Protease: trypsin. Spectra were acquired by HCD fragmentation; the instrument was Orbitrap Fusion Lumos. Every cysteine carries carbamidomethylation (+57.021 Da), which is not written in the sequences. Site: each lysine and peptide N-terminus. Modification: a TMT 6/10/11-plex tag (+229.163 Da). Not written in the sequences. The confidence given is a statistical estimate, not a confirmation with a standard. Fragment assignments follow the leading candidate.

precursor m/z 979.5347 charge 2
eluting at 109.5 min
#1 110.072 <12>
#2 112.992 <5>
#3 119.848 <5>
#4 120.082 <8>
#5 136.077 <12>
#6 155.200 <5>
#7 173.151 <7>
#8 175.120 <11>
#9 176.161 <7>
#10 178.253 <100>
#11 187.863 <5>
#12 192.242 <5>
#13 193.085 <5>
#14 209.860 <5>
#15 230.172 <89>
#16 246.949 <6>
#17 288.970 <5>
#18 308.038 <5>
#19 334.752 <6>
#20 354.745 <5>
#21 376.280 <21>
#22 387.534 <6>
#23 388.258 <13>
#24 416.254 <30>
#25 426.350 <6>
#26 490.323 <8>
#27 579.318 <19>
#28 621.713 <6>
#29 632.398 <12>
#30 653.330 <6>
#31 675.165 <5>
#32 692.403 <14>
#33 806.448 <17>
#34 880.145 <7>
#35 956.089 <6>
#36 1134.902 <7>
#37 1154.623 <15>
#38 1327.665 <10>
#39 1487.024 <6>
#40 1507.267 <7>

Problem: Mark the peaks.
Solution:
  136.077 Y immonium
  230.172 whole tag
  376.280 y1
  388.258 a1
  416.254 b1
  490.323 y2
  579.318 b2
  632.398 y4
  692.403 b3
  806.448 b4

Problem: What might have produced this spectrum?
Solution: WYLNLYEDAANK
Probability correct: 0.99

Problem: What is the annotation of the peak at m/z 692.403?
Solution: The peak at m/z 692.403 is the ion b3, which here means the first 3 residues (WYL), charge 1+.

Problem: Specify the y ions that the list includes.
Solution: y1, y2 and y4.

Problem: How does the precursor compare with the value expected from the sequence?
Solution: That is an error of +10.1 ppm, since the calculated m/z is 979.5248.

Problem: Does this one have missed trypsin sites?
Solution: No.